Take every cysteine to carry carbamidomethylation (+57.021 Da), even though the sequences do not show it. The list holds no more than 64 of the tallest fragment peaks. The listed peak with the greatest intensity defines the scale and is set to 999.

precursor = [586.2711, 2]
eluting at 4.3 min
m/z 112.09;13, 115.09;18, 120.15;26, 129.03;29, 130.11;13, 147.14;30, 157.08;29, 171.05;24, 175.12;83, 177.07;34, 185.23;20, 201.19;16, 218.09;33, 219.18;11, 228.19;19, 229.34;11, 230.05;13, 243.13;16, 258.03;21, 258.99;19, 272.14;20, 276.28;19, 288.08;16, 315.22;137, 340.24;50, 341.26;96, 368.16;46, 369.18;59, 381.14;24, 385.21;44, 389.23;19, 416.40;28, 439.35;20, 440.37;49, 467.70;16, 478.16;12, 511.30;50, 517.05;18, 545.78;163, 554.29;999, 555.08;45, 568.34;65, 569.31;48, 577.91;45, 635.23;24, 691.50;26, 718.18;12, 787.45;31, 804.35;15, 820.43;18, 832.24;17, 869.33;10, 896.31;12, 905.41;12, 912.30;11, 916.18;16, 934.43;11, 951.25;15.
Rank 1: RMEM(+15.99)AFNTR (prob. 75%); alternatively RM(+15.99)EMAFNTR (prob. 20%)
Measured neutral mass: 1170.528 Da
Explained peaks (first sequence):
120.15	immonium F
129.03	a1
157.08	y1-H2O
175.12	y1
258.03	y2-H2O
635.23	b5

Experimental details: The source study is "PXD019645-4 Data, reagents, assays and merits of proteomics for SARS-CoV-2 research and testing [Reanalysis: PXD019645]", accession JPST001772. Protein cleavage by trypsin. Instrument used: Orbitrap Fusion Lumos. Fragment masses are of low resolution, good to about 0.5 m/z.